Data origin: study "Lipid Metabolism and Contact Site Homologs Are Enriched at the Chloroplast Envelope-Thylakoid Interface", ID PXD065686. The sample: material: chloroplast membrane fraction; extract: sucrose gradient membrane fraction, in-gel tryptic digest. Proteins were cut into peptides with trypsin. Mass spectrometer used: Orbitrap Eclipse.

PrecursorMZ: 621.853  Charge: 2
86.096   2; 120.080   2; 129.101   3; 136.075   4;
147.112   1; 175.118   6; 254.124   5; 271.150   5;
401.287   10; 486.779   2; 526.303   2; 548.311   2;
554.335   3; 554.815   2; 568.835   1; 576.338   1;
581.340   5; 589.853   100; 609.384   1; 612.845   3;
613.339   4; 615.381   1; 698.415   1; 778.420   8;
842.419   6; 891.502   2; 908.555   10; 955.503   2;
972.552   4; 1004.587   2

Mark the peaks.
m/z 175.12: y1 +R
m/z 401.29: y3 +IL
m/z 615.38: y5 +VD
m/z 972.55: y8 +PLM(ox)
m/z 486.78: y8++
m/z 271.15: b2 +NR
m/z 842.42: b7
m/z 955.50: b8 +I
m/z 698.42: y6-CH4SO
m/z 908.56: y8-CH4SO
m/z 254.12: b2-NH3
m/z 778.42: b7-CH4SO
m/z 891.50: b8-CH4SO
m/z 1004.59: b9-CH4SO
m/z 589.85: parent-CH4SO++
m/z 612.85: parent-H2O++
m/z 613.34: parent-NH3++
m/z 86.10: imm(L/I)

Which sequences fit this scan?
NRPLM(ox)VDILR - 0.99

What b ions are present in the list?
b2, b7 and b8.

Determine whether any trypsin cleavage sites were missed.
There are none.

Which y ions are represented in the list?
y1, y3, y5 and y8.